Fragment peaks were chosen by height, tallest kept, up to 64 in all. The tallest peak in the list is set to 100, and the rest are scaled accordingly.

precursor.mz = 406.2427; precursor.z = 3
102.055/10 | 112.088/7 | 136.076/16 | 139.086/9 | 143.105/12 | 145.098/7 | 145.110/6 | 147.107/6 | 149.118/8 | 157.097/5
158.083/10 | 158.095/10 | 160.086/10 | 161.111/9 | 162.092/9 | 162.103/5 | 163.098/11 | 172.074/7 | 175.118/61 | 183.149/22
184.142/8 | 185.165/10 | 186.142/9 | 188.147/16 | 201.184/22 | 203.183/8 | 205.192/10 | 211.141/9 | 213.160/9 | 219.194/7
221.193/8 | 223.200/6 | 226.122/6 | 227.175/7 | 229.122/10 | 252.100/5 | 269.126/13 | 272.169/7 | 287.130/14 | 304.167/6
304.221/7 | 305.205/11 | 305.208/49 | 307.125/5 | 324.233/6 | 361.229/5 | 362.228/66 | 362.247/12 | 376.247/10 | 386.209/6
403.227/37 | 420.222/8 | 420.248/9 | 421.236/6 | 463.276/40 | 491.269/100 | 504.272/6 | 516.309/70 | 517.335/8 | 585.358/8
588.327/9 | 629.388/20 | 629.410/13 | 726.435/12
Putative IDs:
* (itraq8)-GEPLLVER [99%]
Molecular formula: C47[13C]7H93N14[15N]O16 | Monoisotopic mass: 1215.7130 Da | Mass error: -5.5 ppm | Backbone bonds with an ion: 7 of 7 | Source protein: Thyroglobulin type-1 domain-containing protein (TACSTD2, A0ABI8A9W7) | Location: 249-256 | Taxon: Felis catus | Precursor neutral mass: 1215.706 Da | Residues whose order the peaks leave open: none
Ion assignments:
175.12 → y1 +R
304.17 → y2 +E
403.23 → y3 +V
516.31 → y4 +L
629.39 → y5 +L
726.44 → y6 +P
362.23 → b1 +(itraq8)-G
491.27 → b2 +E
588.33 → b3 +P
158.10 → y1-17
287.13 → y2-17
386.21 → y3-17
463.28 → a2
183.15 → int(PL-28)
185.17 → int(LV-28)
211.14 → int(PL)
213.16 → int(LV)
227.18 → int(LL)
102.06 → E immonium
305.21 → whole tag

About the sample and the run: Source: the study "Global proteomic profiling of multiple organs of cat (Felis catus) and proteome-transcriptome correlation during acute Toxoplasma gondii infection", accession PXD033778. Sample species: Felis catus. Sample conditions: time: 7 days post-infection. The digesting enzyme was trypsin. Data acquired on TripleTOF 5600.